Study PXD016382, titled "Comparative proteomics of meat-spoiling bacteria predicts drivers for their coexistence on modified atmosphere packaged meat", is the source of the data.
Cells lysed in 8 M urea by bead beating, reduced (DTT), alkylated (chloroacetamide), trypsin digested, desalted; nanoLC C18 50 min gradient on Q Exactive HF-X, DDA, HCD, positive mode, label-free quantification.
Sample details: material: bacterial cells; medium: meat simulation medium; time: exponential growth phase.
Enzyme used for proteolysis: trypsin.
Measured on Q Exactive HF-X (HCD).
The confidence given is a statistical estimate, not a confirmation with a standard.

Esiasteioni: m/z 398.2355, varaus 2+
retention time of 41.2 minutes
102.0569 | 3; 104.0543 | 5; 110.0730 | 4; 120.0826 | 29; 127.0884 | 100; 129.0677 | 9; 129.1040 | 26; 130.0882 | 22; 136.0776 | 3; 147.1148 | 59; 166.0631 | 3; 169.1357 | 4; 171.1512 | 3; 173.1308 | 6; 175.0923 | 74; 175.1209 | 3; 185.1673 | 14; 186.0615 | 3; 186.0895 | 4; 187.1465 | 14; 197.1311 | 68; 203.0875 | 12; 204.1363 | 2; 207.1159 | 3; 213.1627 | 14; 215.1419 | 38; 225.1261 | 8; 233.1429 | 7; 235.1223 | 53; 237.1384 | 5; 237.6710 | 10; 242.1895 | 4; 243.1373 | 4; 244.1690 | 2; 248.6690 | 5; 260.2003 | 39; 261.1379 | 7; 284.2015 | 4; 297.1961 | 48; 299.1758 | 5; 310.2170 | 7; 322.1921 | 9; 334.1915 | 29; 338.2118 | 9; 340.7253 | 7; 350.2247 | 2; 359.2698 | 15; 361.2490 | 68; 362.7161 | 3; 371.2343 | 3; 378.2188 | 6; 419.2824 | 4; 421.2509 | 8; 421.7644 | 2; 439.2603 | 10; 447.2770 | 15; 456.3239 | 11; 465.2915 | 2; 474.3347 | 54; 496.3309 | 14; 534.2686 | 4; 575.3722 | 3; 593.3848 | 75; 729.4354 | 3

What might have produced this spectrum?
AMPHVIK - 0.99

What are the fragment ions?
147.1148 y1
260.2003 y2
359.2698 y3
496.3309 y4
248.6690 y4²⁺
593.3848 y5
297.1961 y5²⁺
362.7161 y6²⁺
203.0875 b2
129.1040 y1-H2O
130.0882 y1-NH3
242.1895 y2-H2O
175.0923 a2
334.1915 internal PHV
350.2247 internal HVI
447.2770 internal PHVI
104.0543 Imm-M
110.0730 Imm-H

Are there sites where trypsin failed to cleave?
No, none.

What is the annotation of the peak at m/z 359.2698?
At m/z 359.2698 the ion is y3, which denotes the last 3 residues (VIK), charge 1+.